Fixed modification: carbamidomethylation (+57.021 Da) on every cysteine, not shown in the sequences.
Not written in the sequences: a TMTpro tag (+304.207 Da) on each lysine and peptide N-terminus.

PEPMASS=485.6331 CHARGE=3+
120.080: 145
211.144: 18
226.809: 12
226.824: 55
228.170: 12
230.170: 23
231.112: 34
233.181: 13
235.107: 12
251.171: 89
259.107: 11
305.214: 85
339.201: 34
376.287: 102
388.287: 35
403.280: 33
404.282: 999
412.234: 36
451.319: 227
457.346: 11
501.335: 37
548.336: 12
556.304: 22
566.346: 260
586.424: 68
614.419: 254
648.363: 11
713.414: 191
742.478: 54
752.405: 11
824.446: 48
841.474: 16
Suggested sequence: VPLQFDK, probability 99%
Formula: C56[13C]14H113N11[15N]4O17
Calculated monoisotopic mass: 1453.8790 Da
Mass error: -1.0 ppm
Bond coverage: 6 of 6
From protein: Type 2 DNA topoisomerase 6 subunit B (top6B, Q6MJB6)
Protein positions: 381-387
Protein's organism: Bdellovibrio bacteriovorus
Marked peaks:
120.08 imm F
211.14 int. PL
305.21 intact tag
339.20 int. PLQ
376.29 a1
404.28 b1
412.23 y4-H2O²⁺
451.32 y1
501.34 b2
548.34 y2-H2O
566.35 y2
586.42 a3
614.42 b3
713.41 y3
742.48 b4
824.45 y4-NH3
841.47 y4

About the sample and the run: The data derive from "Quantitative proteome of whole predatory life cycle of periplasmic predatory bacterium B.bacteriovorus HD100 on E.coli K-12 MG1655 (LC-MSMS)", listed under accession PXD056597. The sample analysed here came from Bdellovibrio bacteriovorus HD100. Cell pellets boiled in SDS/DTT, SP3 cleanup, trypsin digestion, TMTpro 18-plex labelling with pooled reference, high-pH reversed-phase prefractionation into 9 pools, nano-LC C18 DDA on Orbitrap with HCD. Experimental condition: strain: HD100 and K-12 MG1655; material: cell pellet; genotype: wild type; medium: Ca/HEPES buffer. Protease for the digest: trypsin. Instrument: Orbitrap Fusion Lumos.